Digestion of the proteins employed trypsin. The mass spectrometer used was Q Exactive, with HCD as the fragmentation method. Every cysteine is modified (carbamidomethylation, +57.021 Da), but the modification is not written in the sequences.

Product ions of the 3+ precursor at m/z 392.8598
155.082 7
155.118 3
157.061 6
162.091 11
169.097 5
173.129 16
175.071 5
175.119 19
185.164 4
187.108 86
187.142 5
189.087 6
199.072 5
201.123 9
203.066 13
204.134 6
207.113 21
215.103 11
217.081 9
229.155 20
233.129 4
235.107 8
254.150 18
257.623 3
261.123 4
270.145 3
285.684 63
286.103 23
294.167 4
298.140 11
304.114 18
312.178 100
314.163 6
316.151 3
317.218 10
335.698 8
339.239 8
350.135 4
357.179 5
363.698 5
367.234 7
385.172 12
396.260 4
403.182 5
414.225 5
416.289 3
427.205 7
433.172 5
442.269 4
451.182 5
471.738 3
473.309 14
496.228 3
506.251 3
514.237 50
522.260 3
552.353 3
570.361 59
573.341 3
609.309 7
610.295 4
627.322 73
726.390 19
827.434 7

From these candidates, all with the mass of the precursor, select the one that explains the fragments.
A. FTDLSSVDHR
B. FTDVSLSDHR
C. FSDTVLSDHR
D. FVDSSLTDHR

The answer is FSDTVLSDHR, option C. Matched b and y ions stand at 3 for A, 7 for B, 15 for C and 3 for D.

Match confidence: almost certain
Explained peaks: y2 at 312.178; y5 at 627.322; y4 at 514.237; int(SDT-18) at 286.103; a2 at 207.113; y6 at 726.390; y1 at 175.119; int(SDT) at 304.114; int(TV-28) at 173.129; int(SD) at 203.066; int(DTV-18) at 298.140; int(TV) at 201.123; int(DT) at 217.081; b2 at 235.107; y7 at 827.434; y5-18 at 609.309; y3 at 427.205; y5(2+) at 314.163; int(DT-28) at 189.087; int(SDTV) at 403.182; int(DT-18) at 199.072; b4 at 451.182; b4-18 at 433.172; y7(2+) at 414.225; y6(2+) at 363.698; int(SD-28) at 175.071; y5-17 at 610.295; y2-18 at 294.167; b3 at 350.135; int(DTV) at 316.151; y4(2+) at 257.623; y8(2+) at 471.738; y9-18(2+) at 506.251; y4-18 at 496.228